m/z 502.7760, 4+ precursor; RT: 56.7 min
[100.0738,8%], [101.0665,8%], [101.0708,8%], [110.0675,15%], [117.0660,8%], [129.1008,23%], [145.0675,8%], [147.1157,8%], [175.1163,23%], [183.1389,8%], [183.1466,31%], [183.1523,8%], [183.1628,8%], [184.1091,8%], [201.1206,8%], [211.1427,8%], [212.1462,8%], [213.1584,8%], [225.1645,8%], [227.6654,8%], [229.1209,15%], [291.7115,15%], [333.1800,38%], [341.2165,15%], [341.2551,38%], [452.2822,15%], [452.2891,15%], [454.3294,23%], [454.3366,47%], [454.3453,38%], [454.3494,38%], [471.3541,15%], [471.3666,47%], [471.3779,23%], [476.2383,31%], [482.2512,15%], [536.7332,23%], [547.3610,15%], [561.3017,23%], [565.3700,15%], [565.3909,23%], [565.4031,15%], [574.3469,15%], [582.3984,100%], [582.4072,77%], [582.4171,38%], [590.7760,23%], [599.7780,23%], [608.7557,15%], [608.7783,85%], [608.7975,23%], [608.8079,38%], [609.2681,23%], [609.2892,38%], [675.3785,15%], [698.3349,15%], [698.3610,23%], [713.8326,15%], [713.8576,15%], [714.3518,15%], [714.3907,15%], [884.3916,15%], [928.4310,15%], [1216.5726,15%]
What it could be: {"KLVLQPIGSGSTEHLDGEK": "probable"}
Elemental formula: C87H146N24O30
Theoretical neutral mass: 2007.0637 Da
Error: +5.6 ppm
Matched intensity: 35%
Bonds covered: 8 of 18
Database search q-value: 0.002
Organism: Chlamydomonas reinhardtii
Measured neutral mass: 2007.075 Da
Residues the ladder does not order: K1-V3, P6-I7, G8-S11, T12-E13, H14-D16, G17-E18
Interpreted peaks: 101.0708 -> imm. Q | 129.1008 -> y1-H2O | 147.1157 -> y1 | 333.1800 -> y3 | 341.2165 -> internal VLQ | 341.2551 -> b3 | 452.2891 -> internal LQPI | 454.3366 -> b4 | 476.2383 -> y14+++ | 565.3700 -> b5-NH3 | 582.3984 -> b5 | 599.7780 -> y12-H2O++ | 608.7783 -> y12++ | 698.3349 -> y6 | 713.8326 -> y14++ | 928.4310 -> y8

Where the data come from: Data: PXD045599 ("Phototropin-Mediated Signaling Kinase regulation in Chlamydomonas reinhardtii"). The sample derives from Chlamydomonas reinhardtii. For digestion, trypsin was used. Acquired on TripleTOF 5600.